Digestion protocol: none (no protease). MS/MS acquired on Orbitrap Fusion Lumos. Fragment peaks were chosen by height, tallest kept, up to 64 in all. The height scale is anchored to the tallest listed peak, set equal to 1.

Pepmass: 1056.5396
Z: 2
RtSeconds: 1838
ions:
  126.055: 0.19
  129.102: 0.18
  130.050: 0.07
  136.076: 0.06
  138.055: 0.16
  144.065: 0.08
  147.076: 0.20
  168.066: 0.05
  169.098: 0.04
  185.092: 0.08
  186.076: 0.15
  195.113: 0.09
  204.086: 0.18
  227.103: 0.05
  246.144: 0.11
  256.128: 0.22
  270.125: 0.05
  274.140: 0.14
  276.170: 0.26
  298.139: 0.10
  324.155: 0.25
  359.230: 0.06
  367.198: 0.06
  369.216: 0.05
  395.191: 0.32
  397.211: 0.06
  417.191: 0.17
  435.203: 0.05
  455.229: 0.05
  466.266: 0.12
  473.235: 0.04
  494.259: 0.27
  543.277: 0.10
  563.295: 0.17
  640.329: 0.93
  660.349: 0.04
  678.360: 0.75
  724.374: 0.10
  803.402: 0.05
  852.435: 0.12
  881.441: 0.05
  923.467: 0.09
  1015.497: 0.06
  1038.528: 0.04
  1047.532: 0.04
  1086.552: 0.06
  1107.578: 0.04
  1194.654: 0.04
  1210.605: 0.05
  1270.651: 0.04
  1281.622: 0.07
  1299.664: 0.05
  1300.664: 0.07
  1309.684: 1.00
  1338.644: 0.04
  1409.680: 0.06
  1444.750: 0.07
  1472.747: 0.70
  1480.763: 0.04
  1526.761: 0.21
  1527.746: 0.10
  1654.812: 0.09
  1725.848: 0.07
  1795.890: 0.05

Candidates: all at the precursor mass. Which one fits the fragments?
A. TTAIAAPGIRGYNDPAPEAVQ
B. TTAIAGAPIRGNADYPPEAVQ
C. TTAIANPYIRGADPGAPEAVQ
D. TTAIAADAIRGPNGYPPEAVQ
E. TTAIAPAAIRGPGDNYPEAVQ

Option B. How many b and y ions match? 7 for A, 13 for B, 7 for C, 11 for D and 7 for E.

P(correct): 99%
Matched peaks:
130.05	y1-NH3
136.08	immonium Y
147.08	y1
169.10	int AP
185.09	b2-H2O
195.11	int PP
227.10	int PE
246.14	y2
256.13	b3-H2O
274.14	b3
298.14	int PEA
324.16	int PPE
369.22	b4-H2O
395.19	int PPEA
494.26	int PPEAV
543.28	y5
640.33	y6
803.40	y7
1047.53	p-H2O++
1194.65	b13
1309.68	b14
1444.75	a15
1472.75	b15
1526.76	y14
1654.81	y16
1725.85	y17
1795.89	b18